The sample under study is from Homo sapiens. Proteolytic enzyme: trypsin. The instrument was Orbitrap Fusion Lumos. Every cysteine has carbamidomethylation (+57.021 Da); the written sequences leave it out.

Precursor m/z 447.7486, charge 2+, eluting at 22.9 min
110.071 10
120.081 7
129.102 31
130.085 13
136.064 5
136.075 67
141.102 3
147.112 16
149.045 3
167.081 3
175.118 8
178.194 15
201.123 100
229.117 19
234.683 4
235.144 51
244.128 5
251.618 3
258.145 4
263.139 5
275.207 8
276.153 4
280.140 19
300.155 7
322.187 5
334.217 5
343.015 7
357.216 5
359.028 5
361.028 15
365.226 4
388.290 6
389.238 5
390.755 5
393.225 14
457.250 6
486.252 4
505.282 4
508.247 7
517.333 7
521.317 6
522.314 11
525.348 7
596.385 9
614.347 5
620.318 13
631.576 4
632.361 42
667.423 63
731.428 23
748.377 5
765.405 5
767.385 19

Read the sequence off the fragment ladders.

The uncharged mass of the precursor at m/z 447.7486 (2+) is 893.483 Da.

y-ion series, C-terminus onward, starting at 19.018 (water plus a proton):
y1 147.112: +128.094 = K
y2 276.153: +129.041 = E
y3 389.238: +113.085 = L/I
y4 517.333: +128.095 = K
y5 632.361: +115.028 = D
y6 731.428: +99.067 = V
From the final y ion to the whole peptide (MH+): 163.06 = Y

b ions in order from the N-terminus, measured from a proton (1.007):
b2 263.139: +262.132 = a gap, perhaps V + Y
b? 748.377: +485.238 = unidentified residues
Step from the last b ion to MH+ less water: 128.10 = K

YVDKLEK matches; calculated mass 893.486 Da. Note that the steps do not separate L from I.

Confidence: secure, 99%
Labelled peaks:
  129.102 y1-H2O
  130.085 y1-NH3
  136.075 imm(Y)
  147.112 y1
  235.144 a2
  258.145 y2-H2O
  263.139 b2
  276.153 y2
  357.216 y6-H2O++
  389.238 y3
  486.252 internal DKLE
  517.333 y4
  614.347 y5-H2O
  632.361 y5
  731.428 y6
  748.377 b6